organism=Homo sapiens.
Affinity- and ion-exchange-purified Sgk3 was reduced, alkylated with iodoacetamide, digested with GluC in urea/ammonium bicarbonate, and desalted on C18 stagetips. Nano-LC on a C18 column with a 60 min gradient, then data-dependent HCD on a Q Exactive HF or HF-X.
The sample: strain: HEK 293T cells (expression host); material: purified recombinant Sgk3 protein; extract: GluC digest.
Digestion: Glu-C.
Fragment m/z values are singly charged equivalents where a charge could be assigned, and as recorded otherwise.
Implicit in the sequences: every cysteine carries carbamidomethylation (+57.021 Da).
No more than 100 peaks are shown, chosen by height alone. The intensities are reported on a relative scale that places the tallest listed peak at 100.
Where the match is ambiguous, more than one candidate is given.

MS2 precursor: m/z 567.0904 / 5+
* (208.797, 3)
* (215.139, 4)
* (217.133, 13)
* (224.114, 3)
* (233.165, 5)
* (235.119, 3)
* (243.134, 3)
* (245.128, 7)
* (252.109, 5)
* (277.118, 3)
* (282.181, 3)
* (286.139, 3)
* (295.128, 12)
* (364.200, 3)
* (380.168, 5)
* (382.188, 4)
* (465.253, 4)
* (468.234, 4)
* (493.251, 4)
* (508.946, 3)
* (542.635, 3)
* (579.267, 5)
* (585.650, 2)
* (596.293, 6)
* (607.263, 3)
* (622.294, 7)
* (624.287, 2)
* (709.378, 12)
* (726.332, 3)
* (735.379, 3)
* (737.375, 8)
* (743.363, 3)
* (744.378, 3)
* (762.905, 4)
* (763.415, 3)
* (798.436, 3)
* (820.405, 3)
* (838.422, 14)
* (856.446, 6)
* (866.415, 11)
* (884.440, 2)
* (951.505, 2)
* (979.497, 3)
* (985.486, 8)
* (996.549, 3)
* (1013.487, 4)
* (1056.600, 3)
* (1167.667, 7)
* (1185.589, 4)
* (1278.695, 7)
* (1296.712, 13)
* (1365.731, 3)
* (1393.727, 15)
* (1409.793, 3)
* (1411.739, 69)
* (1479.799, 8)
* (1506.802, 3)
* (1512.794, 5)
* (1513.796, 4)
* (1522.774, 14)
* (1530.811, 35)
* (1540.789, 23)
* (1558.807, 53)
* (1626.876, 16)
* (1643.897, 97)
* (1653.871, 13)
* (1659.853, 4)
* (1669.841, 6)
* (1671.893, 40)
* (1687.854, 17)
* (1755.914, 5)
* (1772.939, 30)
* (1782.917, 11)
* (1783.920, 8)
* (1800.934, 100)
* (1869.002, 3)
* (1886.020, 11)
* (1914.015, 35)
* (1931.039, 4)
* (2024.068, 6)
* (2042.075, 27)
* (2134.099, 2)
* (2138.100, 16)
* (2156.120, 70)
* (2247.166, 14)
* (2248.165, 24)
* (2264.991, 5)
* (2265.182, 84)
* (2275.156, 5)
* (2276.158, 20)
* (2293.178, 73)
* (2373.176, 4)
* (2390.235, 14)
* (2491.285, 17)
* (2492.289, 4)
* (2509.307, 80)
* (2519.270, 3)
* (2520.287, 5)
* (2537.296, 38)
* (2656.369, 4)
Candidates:
1) KDRQNRLGAKEDFLEIQNHPFFE, probability 99%
Modified residues: none
Theoretical neutral mass: 2830.4151 Da
Mass error: +0.2 ppm
Explained intensity: 77%
Bonds covered: 13 of 22
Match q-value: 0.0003
Order not shown by the fragments: K1-R6, L7-K10, F22-E23
Peak identities: 1800.934 b15, 1643.897 a14, 2265.182 a19, 2509.307 a21, 2293.178 b19, 2156.120 b18, 1411.739 b12, 1558.807 b13, 1671.893 b14, 2537.296 b21, 1914.015 b16, 1530.811 a13, 1772.939 a15, 2042.075 b17, 1540.789 b13-H2O, 2276.158 b19-NH3, 2138.100 b18-H2O, 1393.727 b12-H2O, 2390.235 b20, 1653.871 b14-H2O, 1296.712 b11, 217.133 int PF-CO, 295.128 y2, 1886.020 a16, 1782.917 b15-H2O, 1783.920 b15-H2O M+1, 1167.667 b10, 1278.695 b11-H2O, 245.128 int PF, 2024.068 b17-H2O, 252.109 int NH, 2520.287 b21-NH3, 380.168 int QNH, 2275.156 b19-H2O, 1013.487 y8-H2O, 493.251 int IQNH, 382.188 int HPF, 215.139 int LE-CO, 224.114 int NH-CO, 235.119 int HP, 2519.270 b21-H2O, 798.436 b6, 277.118 y2-H2O, 243.134 int LE, 951.505 b8-NH3